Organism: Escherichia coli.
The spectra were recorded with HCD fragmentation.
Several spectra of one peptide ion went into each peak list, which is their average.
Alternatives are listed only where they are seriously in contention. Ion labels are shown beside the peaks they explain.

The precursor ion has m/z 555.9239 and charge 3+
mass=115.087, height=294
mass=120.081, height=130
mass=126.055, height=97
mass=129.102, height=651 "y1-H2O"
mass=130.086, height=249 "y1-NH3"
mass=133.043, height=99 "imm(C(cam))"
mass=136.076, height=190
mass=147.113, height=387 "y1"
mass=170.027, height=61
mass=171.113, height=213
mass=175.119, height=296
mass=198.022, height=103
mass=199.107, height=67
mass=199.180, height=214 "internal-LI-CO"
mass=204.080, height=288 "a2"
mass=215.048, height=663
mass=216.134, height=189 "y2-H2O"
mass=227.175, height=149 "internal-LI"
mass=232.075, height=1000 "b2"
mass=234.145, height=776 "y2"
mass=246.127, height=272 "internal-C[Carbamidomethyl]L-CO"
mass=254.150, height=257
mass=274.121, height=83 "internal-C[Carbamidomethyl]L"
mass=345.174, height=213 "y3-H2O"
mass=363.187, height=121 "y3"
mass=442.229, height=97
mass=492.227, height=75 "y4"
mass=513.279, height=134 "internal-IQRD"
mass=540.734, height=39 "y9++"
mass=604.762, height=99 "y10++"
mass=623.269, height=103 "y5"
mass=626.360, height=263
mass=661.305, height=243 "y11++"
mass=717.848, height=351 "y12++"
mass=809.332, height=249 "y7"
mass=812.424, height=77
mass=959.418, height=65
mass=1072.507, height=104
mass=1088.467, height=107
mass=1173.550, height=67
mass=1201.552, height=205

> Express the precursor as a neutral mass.
Taking the proton mass 1.00728 off the m/z and then multiplying by 3 gives 1664.750 Da.

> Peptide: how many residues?
Peptide length = 14 residues.

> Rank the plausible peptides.
AC[Carbamidomethyl]LIQRDGEMEESK (high, 99%)

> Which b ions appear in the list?
b2.